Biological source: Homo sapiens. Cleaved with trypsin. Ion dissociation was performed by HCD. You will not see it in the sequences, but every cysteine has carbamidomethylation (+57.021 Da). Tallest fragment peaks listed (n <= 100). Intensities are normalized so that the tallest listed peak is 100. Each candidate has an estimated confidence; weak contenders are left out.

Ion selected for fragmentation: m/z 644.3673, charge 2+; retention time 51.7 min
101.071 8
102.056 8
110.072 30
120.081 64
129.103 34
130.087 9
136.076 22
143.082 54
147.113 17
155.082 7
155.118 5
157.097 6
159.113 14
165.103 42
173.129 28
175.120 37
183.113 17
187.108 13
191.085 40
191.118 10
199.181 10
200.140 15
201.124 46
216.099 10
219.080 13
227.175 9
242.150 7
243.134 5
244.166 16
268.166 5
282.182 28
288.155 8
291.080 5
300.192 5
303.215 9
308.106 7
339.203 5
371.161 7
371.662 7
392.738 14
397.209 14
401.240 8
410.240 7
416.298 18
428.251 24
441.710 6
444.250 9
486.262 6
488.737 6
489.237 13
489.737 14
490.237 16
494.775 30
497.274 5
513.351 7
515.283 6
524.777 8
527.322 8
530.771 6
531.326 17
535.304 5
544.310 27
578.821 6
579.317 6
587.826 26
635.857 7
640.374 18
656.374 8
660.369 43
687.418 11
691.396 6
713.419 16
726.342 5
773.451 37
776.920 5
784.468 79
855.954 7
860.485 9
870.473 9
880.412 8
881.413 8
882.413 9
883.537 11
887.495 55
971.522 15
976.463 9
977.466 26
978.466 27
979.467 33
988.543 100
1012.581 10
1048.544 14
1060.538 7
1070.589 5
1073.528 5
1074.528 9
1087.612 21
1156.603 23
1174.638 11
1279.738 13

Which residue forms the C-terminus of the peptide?
Arginine [R].

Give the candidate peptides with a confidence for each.
#1 LSVTNLEDLKR (0.99)

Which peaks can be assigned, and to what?
175.120 y1, 303.215 y2, 416.298 y3, 531.326 y4, 660.369 y5, 773.451 y6, 887.495 y7, 444.250 y7++, 988.543 y8, 494.775 y8++, 1087.612 y9, 544.310 y9++, 1174.638 y10, 587.826 y10++, 201.124 b2, 300.192 b3, 401.240 b4, 515.283 b5, 870.473 y7-NH3, 971.522 y8-NH3, 486.262 y8-NH3++, 1070.589 y9-NH3, 535.304 y9-H2O++, 578.821 y10-H2O++, 579.317 y10-NH3++, 183.113 b2-H2O, 282.182 b3-H2O, 497.274 b5-H2O, 173.129 a2, 635.857 prec-NH3++, 288.155 internal SVT, 428.251 internal VTNL, 102.056 imm. E

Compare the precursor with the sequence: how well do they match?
+0.5 ppm, based on a calculated m/z of 644.3670.

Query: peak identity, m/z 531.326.
Identity of m/z 531.326: y4 - the last 4 residues (DLKR), charge 1+.

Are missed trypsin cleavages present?
1, located after K10.

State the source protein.
Diacylglycerol lipase-beta (DAGLB, Q8NCG7), residues 500 to 510.